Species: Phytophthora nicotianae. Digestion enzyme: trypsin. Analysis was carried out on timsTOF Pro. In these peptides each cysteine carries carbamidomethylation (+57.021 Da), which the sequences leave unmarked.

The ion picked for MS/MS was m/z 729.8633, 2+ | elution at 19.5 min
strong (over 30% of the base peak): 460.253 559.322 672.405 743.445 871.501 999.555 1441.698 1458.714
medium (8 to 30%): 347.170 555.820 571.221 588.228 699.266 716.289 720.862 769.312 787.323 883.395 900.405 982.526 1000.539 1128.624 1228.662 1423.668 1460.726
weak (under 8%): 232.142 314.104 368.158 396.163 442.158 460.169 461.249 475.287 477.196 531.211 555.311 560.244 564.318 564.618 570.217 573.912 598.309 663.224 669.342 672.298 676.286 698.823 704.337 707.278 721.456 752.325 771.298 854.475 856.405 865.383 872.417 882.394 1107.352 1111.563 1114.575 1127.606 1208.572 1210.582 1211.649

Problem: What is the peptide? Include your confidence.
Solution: DDTQQQAIVIDGR, probability 0.99

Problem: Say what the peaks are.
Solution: 1458.714 is prec; 743.445 is y7; 871.501 is y8; 559.322 is y5; 999.555 is y9; 672.405 is y6; 460.253 is y4; 787.323 is b7; 716.289 is b6; 900.405 is b8; 720.862 is prec-H2O^2+; 1228.662 is y11; 347.170 is y3; 588.228 is b5; 982.526 is y9-NH3; 883.395 is b8-NH3; 769.312 is b7-H2O; 699.266 is b6-NH3; 1127.606 is y10; 1211.649 is y11-NH3; 460.169 is b4; 442.158 is b4-H2O; 854.475 is y8-NH3; 314.104 is b3-H2O; 555.311 is y10-H2O^2+; 872.417 is a8; 882.394 is b8-H2O; 564.318 is y10^2+; 570.217 is b5-H2O; 232.142 is y2